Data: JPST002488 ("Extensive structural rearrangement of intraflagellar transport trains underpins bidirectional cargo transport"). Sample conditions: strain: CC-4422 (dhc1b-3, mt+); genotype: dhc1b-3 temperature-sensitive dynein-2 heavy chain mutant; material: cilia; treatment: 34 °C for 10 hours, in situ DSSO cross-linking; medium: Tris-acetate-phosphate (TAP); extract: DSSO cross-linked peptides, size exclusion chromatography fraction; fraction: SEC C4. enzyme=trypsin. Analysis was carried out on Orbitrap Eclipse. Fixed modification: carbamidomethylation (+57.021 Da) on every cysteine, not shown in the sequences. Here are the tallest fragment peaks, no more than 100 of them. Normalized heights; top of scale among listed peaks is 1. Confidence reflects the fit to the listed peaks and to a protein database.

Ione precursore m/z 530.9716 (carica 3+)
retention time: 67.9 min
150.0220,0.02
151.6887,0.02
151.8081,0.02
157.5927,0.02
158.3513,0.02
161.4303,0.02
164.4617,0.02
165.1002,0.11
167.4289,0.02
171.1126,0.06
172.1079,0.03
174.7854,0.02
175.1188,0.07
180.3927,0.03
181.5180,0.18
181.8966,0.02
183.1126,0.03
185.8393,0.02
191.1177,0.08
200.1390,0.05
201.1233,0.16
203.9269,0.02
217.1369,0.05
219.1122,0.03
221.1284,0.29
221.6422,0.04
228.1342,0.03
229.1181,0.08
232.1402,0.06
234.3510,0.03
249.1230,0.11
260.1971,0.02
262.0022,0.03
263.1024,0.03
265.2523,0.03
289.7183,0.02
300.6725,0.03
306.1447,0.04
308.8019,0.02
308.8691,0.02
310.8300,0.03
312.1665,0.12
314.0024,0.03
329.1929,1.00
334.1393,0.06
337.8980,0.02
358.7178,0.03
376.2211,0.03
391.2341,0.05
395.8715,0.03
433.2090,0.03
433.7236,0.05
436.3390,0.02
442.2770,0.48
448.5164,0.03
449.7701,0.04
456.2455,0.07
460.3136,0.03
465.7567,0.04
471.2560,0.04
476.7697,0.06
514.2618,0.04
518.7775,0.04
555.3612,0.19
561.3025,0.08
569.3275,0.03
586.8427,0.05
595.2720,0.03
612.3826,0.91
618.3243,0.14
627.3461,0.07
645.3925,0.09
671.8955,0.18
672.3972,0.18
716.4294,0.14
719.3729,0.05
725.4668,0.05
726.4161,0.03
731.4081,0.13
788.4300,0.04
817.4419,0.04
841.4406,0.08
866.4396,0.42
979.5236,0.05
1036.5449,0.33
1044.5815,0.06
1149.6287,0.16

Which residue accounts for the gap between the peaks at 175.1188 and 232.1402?
Here the gap is 57.0214, a match for glycine (G) with its residue mass of 57.0215.

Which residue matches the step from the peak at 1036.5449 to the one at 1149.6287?
The gap comes to 113.0838. The residue that fits is leucine or isoleucine (L/I), residue mass 113.0841.

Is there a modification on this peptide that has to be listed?
No modifications to list.

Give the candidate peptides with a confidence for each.
TFGIKGDFLGLLPGR
Estimated confidence: 0.99
Next best: -

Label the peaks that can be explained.
165.1002 -> y3(2+) | 171.1126 -> internal GI | 175.1188 -> y1 | 221.1284 -> a2 | 221.6422 -> y4(2+) | 232.1402 -> y2 | 249.1230 -> b2 | 263.1024 -> internal DF | 306.1447 -> b3 | 312.1665 -> y3-17 | 329.1929 -> y3 | 433.2090 -> internal GDFL | 433.7236 -> b8(2+) | 442.2770 -> y4 | 518.7775 -> b10(2+) | 555.3612 -> y5 | 586.8427 -> y11(2+) | 612.3826 -> y6 | 671.8955 -> y13(2+) | 672.3972 -> y13(2+) isotope | 719.3729 -> b7 | 725.4668 -> y7 | 866.4396 -> b8 | 979.5236 -> b9 | 1036.5449 -> b10 | 1044.5815 -> y10 | 1149.6287 -> b11